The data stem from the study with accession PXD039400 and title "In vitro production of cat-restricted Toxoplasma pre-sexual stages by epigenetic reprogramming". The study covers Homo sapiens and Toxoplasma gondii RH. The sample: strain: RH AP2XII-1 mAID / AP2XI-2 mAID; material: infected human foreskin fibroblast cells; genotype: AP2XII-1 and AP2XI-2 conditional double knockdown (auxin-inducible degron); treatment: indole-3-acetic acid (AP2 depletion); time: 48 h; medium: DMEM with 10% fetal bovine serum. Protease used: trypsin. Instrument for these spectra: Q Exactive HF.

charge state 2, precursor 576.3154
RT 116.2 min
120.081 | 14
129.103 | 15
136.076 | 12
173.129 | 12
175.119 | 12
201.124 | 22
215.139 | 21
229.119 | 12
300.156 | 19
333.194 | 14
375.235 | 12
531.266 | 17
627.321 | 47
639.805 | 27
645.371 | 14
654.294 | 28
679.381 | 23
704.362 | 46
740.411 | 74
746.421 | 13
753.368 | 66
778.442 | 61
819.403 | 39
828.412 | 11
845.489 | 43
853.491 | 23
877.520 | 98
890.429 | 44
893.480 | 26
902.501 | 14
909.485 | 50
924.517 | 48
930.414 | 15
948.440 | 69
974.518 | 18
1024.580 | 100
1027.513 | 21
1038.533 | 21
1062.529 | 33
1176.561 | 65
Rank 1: IEGLM(+15.99)NAFLK
Posterior probability: 90%
Close rivals: n/a
Calculated mass: 1150.6056 Da; Error: +9.2 ppm; Bonds covered: 3 of 9; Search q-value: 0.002; Order not fixed by the main ion series: L4-K10
Fragment matches: 120.08 = immonium F; 129.10 = y1-H2O; 215.14 = a2; 300.16 = b3; 845.49 = y8-CH4SO; 909.49 = y8; 1038.53 = y9